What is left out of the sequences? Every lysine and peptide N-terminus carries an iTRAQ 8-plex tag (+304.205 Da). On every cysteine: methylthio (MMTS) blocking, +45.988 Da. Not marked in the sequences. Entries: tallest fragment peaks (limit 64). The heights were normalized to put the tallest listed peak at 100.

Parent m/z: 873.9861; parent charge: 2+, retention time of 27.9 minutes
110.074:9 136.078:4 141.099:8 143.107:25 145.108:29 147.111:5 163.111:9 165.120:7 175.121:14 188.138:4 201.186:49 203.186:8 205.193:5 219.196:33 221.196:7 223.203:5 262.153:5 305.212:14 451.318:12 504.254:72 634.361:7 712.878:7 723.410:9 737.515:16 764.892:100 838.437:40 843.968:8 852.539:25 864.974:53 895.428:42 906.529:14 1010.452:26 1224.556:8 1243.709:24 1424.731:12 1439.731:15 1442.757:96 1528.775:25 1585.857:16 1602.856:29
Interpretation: KDIYDNQSR - 98%
Elemental formula: C61[13C]14H123N21[15N]2O24
Calculated monoisotopic mass: 1745.9522 Da
Intensity explained: 33%
Cleavages seen: 5 of 8
Measured neutral mass: 1745.958 Da
Order not shown by the fragments: I3-D5, N6-Q7
Peak identities:
imm Y	136.078
y(1)+	175.121
y(2)+	262.153
tag ion	305.212
y(4)+	504.254
b(1)+	737.515
b(2)+	852.539
precursor-H2O++	864.974
y(7)+	895.428
y(8)+	1010.452
b(5)+	1243.709

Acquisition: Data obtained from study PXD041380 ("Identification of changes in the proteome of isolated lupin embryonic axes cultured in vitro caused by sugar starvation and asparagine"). The study covers Lupinus albus and Lupinus mutabilis. Recorded for this sample: material: embryonic axes; time: 96 h in vitro culture; medium: Heller medium. For digestion, trypsin was used. Which instrument? Q Exactive.